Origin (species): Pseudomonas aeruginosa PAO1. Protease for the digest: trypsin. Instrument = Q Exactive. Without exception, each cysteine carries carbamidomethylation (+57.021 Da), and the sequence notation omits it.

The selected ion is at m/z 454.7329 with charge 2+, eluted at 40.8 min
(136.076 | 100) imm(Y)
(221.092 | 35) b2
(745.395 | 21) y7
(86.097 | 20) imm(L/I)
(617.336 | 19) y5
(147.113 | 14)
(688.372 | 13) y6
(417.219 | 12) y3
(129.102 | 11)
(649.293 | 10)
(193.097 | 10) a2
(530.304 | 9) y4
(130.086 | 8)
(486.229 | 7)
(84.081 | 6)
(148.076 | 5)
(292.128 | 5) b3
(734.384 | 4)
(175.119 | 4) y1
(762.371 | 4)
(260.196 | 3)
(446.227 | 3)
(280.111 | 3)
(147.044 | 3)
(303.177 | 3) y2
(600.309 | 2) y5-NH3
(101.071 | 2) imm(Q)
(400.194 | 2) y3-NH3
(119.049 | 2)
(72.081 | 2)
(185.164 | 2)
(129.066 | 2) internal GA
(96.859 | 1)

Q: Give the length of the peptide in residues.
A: Length: 8 residues.

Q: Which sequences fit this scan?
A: YGASLNQR
Confidence: secure, 99%
Alternatives: nothing close

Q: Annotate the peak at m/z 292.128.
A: m/z 292.128, ion b3, the first 3 residues (YGA), charge 1+.

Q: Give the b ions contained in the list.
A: b2 and b3.